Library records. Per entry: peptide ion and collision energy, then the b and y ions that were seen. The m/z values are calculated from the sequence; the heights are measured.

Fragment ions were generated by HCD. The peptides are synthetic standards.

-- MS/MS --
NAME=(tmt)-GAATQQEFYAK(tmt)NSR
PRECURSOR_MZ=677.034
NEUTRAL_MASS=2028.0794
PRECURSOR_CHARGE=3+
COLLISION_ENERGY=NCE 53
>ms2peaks
358.229 : 1.000 <b2>, 429.266 : 0.890 <b3>, 120.081 : 0.530 <immonium F>, 287.192 : 0.480 <b1>, 530.314 : 0.370 <b4>
175.119 : 0.330 <y1>, 658.372 : 0.180 <b5>, 262.151 : 0.120 <y2>, 376.194 : 0.100 <y3>, 786.431 : 0.070 <b6>
915.473 : 0.040 <b7>, 804.489 : 0.020 <y5>, 733.452 : 0.010 <y4>, 1062.542 : 0.010 <b8>, 1114.621 : 0.010 <y7>

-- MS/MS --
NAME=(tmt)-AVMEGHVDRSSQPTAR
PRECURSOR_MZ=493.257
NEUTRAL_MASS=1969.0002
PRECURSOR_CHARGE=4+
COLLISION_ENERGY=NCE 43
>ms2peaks
400.276 : 1.000 <b2>, 301.207 : 0.630 <b1>, 558.791 : 0.550 <y10^2+>, 531.316 : 0.460 <b3>, 444.257 : 0.440 <y4>
175.119 : 0.390 <y1>, 717.380 : 0.330 <b5>, 451.744 : 0.300 <y8^2+>, 660.359 : 0.290 <b4>, 509.257 : 0.190 <y9^2+>
656.337 : 0.140 <b10^2+>, 655.832 : 0.130 <y12^2+>, 347.204 : 0.120 <y3>, 746.379 : 0.120 <y7>, 418.550 : 0.090 <y11^3+>
427.723 : 0.090 <b6^2+>, 246.156 : 0.080 <y2>, 627.321 : 0.080 <y11^2+>, 659.347 : 0.070 <y6>, 222.632 : 0.050 <y4^2+>
720.353 : 0.050 <y13^2+>, 330.177 : 0.040 <y6^2+>, 534.771 : 0.040 <b8^2+>, 572.315 : 0.040 <y5>, 477.257 : 0.030 <b7^2+>
785.873 : 0.030 <y14^2+>, 437.894 : 0.020 <b10^3+>, 524.251 : 0.020 <y14^3+>, 699.854 : 0.020 <b11^2+>, 763.883 : 0.020 <b12^2+>
854.439 : 0.020 <b6>, 408.883 : 0.010 <b9^3+>, 437.557 : 0.010 <y12^3+>, 612.821 : 0.010 <b9^2+>

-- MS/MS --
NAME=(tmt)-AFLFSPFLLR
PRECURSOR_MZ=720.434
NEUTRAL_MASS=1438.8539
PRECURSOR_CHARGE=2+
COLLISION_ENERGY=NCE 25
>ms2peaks
301.207 : 1.000 <b1>, 175.119 : 0.960 <y1>, 448.276 : 0.670 <b2>, 561.360 : 0.570 <b3>, 708.428 : 0.430 <b4>
645.408 : 0.240 <y5>, 288.203 : 0.070 <y2>, 401.287 : 0.030 <y3>

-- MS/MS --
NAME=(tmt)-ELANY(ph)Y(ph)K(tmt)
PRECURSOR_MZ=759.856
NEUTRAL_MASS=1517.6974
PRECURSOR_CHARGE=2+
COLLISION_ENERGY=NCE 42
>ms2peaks
359.213 : 1.000 <b1>, 472.297 : 0.420 <b2>, 376.276 : 0.290 <y1>, 543.334 : 0.260 <b3>, 657.377 : 0.220 <b4>
619.305 : 0.110 <y2>, 900.407 : 0.060 <b5>, 862.335 : 0.040 <y3>, 1047.415 : 0.040 <y5>, 976.378 : 0.030 <y4>
1160.499 : 0.020 <y6>, 1143.436 : 0.010 <b6>

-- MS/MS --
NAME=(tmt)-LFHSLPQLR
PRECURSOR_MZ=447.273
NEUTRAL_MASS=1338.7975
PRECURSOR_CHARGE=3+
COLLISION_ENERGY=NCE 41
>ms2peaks
490.323 : 1.000 <b2>, 343.254 : 0.640 <b1>, 513.314 : 0.560 <y4>, 175.119 : 0.220 <y1>, 314.194 : 0.180 <b3^2+>
357.710 : 0.120 <b4^2+>, 713.430 : 0.120 <y6>, 416.262 : 0.100 <y3>, 627.382 : 0.090 <b3>, 288.203 : 0.070 <y2>
626.398 : 0.070 <y5>, 714.414 : 0.060 <b4>, 257.161 : 0.040 <y4^2+>, 357.219 : 0.020 <y6^2+>